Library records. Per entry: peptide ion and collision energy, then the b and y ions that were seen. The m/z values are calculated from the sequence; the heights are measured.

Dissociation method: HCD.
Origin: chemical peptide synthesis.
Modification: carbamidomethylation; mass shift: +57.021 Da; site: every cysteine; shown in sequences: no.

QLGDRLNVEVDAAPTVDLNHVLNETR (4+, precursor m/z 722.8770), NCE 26
175.119 7 y1
242.150 8 b2
276.167 13 y2
399.217 3 b7++
405.209 2 y3
414.198 2 b4
434.735 4 y7++
448.751 3 b8++
491.757 2 y8++
503.267 19 y13+++
513.272 9 b9++
519.252 8 y4
526.946 2 y14+++
548.299 6 y9++
570.299 2 b5
605.812 6 y10++
620.320 14 b11++
632.336 18 y5
655.347 10 y11++
655.839 11 b12++
691.357 4 b13++
705.870 12 y12++
731.405 11 y6
754.397 100 y13++
789.915 23 y14++
790.407 19 b15++
797.426 4 b7
825.434 12 y15++
868.464 8 y7
882.947 23 y16++
883.119 14 y24+++
905.463 4 b25+++
932.482 10 y17++
982.506 7 y8
1025.537 7 b9
1095.591 3 y9
1210.617 6 y10

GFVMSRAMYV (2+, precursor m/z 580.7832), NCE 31
118.086 13 y1
205.097 44 b2
281.150 31 y2
304.166 20 b3
339.673 1 b6++
412.190 1 y3
435.206 1 b4
440.712 1 b8++
639.328 7 y5
678.339 7 b6
726.360 48 y6
749.376 14 b7
857.401 100 y7
880.417 45 b8
956.469 46 y8
1043.480 15 b9

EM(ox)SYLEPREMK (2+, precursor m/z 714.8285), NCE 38
147.113 44 y1
277.085 13 b2
278.153 5 y2
364.117 4 b3
533.273 3 y8++
660.350 100 y5
789.392 20 y6
902.476 34 y7
1065.540 16 y8
1152.572 32 y9